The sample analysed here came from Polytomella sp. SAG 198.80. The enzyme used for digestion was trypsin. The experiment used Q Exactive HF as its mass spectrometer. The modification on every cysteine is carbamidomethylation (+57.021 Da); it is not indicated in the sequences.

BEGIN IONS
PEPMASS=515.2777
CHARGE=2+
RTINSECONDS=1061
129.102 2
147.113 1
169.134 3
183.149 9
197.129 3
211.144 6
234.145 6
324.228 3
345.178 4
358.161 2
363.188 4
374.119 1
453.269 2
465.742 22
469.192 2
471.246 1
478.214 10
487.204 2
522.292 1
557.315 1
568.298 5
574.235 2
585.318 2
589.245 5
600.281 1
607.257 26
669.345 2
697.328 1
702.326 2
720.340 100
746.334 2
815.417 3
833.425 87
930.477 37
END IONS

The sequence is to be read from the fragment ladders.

Precursor m/z 515.2777, charge 2+, neutral mass 1028.541 Da.

y series read C-terminus first; origin at water plus a proton (19.018):
y1 147.113: +128.095 = K
y2 234.145: +87.032 = S
y3 363.188: +129.043 = E
y4 478.214: +115.026 = D
y5 607.257: +129.043 = E
y6 720.340: +113.083 = L/I
y7 833.425: +113.085 = L/I
y8 930.477: +97.052 = P
From the final y ion to the full peptide (MH+): 99.07 = V

Spectrum assigned to VPLLEDESK (calc. 1028.539 Da). Note that the steps do not separate L from I.

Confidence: 0.99
Marked peaks: y1-H2O+ at 129.102 | y1+ at 147.113 | a2+ at 169.134 | int PL-CO at 183.149 | b2+ at 197.129 | int PL at 211.144 | y2+ at 234.145 | int PLL at 324.228 | y3-H2O+ at 345.178 | int LED at 358.161 | y3+ at 363.188 | int EDE at 374.119 | int PLLE at 453.269 | y8++ at 465.742 | int LLED at 471.246 | y4+ at 478.214 | int LEDE at 487.204 | int PLLED at 568.298 | y5-H2O+ at 589.245 | y5+ at 607.257 | y6-H2O+ at 702.326 | y6+ at 720.340 | y7-H2O+ at 815.417 | y7+ at 833.425 | y8+ at 930.477